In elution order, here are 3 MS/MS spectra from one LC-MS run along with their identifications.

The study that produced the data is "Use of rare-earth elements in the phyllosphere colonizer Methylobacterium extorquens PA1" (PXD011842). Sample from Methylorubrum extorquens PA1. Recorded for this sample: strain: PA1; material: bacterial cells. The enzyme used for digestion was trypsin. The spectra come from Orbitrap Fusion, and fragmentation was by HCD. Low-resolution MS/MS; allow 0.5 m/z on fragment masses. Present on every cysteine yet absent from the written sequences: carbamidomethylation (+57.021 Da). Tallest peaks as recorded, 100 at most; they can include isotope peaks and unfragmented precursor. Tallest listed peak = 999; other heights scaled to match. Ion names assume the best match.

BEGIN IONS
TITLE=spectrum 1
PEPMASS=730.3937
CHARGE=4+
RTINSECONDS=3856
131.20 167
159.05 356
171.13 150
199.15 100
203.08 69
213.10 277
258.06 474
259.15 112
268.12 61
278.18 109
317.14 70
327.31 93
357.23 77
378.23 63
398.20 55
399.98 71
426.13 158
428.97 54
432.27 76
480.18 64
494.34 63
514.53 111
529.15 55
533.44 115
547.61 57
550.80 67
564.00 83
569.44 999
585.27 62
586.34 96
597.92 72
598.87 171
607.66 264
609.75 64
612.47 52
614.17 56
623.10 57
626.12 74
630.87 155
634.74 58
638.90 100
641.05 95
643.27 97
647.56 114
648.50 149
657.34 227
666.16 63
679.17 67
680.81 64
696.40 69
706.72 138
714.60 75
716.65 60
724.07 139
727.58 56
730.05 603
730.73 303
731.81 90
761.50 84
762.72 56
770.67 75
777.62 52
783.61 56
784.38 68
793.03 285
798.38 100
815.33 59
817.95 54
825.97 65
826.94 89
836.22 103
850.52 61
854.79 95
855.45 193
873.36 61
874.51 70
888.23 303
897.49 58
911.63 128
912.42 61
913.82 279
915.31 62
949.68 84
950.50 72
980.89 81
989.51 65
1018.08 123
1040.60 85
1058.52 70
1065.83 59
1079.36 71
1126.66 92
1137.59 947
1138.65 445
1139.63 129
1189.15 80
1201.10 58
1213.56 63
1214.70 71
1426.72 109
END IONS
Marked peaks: 432.27 = y4, 533.44 = y5, 783.61 = y7, 911.63 = y9, 1040.60 = y10, 1137.59 = y11, 569.44 = y11^2, 913.82 = y18^2, 793.03 = y23^3, 888.23 = y26^3, 159.05 = b2, 258.06 = b3, 426.13 = b5-18, 131.20 = a2, 1138.65 = y11+i
Candidate: SAVVSVTQIHAGAAYNVIPEGAHLTGTVR (prob. 99%)

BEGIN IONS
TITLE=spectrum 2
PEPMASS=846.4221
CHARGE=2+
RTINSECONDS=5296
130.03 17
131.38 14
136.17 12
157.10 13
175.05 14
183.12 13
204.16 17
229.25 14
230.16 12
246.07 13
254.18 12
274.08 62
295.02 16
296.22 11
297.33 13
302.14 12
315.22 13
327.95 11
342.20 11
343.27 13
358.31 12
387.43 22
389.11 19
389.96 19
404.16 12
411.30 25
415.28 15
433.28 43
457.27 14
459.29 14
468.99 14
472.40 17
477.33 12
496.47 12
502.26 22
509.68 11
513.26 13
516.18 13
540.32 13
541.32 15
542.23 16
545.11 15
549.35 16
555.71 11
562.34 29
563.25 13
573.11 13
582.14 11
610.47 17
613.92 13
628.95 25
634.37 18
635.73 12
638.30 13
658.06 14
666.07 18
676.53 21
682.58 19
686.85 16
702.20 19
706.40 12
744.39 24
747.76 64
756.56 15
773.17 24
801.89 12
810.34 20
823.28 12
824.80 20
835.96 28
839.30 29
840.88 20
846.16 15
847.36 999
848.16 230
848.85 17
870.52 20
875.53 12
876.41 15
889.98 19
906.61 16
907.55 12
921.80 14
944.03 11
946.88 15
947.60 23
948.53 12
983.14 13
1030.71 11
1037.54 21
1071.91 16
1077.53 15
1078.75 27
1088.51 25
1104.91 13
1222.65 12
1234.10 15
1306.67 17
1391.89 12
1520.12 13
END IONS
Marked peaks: 204.16 = y2, 433.28 = y4, 562.34 = y5, 875.53 = y8, 1077.53 = y10, 274.08 = b2, 387.43 = b3, 502.26 = b4, 315.22 = y3-17, 415.28 = y4-18, 246.07 = a2, 563.25 = y5+i
Candidate: LCLDLMAEALETQGK (prob. 90%)

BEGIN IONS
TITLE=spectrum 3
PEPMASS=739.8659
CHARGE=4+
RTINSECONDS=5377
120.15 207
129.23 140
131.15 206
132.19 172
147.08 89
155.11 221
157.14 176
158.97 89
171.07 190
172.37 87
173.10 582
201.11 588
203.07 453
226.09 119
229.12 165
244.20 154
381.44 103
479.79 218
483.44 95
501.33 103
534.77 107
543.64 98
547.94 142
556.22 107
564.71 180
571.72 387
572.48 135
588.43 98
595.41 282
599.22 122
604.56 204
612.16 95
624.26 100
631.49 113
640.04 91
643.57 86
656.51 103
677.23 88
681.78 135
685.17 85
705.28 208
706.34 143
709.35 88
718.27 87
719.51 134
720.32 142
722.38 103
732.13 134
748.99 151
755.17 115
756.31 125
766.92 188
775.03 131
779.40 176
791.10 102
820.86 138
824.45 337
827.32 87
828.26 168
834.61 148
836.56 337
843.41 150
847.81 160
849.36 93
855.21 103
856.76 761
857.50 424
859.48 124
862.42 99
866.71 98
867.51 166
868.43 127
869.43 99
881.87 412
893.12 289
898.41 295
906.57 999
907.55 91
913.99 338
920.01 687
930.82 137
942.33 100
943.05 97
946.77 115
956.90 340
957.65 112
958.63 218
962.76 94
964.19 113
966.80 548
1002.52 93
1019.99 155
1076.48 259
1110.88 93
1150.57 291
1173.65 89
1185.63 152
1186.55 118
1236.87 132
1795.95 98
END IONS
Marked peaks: 147.08 = y1, 501.33 = y4, 719.51 = y6, 866.71 = y7, 547.94 = y9^2, 849.36 = y14^2, 898.41 = y15^2, 599.22 = y15^3, 1019.99 = y17^2, 766.92 = y19^3, 824.45 = y21^3, 881.87 = y23^3, 201.11 = b2, 867.51 = b16^2, 173.10 = a2, 483.44 = y8^2 or y4-18, 120.15 = imm F
Candidate: AENGDTAFLDKPESEEEEVFFALLKK (prob. 99%)